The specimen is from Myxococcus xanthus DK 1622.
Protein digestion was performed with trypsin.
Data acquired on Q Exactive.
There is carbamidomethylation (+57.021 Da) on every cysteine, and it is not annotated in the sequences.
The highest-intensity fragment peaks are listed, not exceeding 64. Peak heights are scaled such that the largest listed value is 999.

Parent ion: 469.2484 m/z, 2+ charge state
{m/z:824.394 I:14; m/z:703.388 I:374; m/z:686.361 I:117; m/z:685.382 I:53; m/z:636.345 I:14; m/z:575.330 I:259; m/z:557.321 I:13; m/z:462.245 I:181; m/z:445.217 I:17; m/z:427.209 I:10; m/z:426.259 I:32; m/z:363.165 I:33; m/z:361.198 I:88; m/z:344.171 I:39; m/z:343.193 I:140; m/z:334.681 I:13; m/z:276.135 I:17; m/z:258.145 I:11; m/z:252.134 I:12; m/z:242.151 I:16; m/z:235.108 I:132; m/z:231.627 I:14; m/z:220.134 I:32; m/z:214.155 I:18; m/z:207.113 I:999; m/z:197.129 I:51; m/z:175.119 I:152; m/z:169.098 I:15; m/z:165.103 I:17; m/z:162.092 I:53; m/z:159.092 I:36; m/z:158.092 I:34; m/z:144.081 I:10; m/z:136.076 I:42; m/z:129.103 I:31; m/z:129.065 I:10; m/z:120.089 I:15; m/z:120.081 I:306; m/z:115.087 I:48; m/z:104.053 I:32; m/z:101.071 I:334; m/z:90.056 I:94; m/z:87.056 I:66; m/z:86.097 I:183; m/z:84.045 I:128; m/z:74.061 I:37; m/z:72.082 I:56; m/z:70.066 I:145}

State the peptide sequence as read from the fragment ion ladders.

The neutral mass of the precursor (m/z 469.2484, 2+) is 936.482 Da.

Here is the y series, read from the C-terminus and starting from water plus a proton (19.018):
y1 175.119: +156.101 = R
y2 361.198: +186.079 = W
y3 462.245: +101.047 = T
y4 575.330: +113.085 = L/I
y5 703.388: +128.058 = Q
From the final y ion to the full peptide (MH+): 234.10 = a gap consistent with A + Y, or F + S, or H + P

From a start of one proton (1.007), the b ions read from the N-terminal end:
b2 235.108: +234.101 = a gap consistent with A + Y, or F + S, or H + P
b3 363.165: +128.057 = Q

The steps fix [gap 234.101]QLTWR, where a mass stands for residues that they leave open. Each L may be isoleucine.

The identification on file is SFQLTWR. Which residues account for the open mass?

234.101 = SF (calculated 234.100)
The peptide's calculated mass is 936.482 Da.

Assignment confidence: very strong, 99%
Marked peaks:
74.061	Imm-T
84.045	Imm-Q-NH3
86.097	Imm-L/I
101.071	Imm-Q
120.081	Imm-F
158.092	y1-NH3
159.092	Imm-W
175.119	y1
207.113	a2
214.155	QL-CO internal
235.108	b2
242.151	QL internal
276.135	FQ internal
343.193	y5-H2O²⁺
344.171	y2-NH3
361.198	y2
363.165	b3
445.217	y3-NH3
462.245	y3
557.321	y4-H2O
575.330	y4
685.382	y5-H2O
686.361	y5-NH3
703.388	y5